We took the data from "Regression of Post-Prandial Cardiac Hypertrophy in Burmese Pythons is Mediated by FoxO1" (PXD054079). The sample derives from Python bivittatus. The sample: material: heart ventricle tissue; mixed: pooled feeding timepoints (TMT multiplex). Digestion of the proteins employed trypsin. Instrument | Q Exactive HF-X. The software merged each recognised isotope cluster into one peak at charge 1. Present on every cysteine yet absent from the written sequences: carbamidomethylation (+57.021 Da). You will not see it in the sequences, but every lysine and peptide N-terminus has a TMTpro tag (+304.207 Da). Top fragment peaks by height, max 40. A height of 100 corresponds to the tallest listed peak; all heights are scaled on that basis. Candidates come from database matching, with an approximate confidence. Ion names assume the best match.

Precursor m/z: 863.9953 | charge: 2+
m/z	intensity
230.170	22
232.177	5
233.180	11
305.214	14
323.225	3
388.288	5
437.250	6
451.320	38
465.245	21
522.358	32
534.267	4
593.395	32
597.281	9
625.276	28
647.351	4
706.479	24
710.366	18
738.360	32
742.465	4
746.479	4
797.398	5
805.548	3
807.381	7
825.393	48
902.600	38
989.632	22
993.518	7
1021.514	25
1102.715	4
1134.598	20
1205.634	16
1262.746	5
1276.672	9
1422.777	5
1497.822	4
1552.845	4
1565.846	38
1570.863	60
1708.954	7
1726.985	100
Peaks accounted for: y1 451.320, y2 522.358, y3 593.395, y4 706.479, y5 805.548, y6 902.600, y7 989.632, y8 1102.715, y9 1262.746, b1 465.245, b2 625.276, b3 738.360, b4 825.393, b6 1021.514, b7 1134.598, b8 1205.634, b9 1276.672, b4-H2O 807.381, a1 437.250, a2 597.281, a3 710.366, a4 797.398, a6 993.518, p 1726.985, intact tag 305.214
Candidate sequences:
- CCISPVLAAK | almost certain, 99%
Modifications: only the fixed ones | Elemental formula: C63[13C]14H133N15[15N]4O20S2 | Calculated monoisotopic mass: 1725.9767 Da | Mass error: -0.4 ppm | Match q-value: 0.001 | Source protein: ES1 protein homolog, mitochondrial (GATD3A, A0A9F2PMT1) | Position in protein: 98-107 | Taxon: Python bivittatus | Termini: one end was not made by the enzyme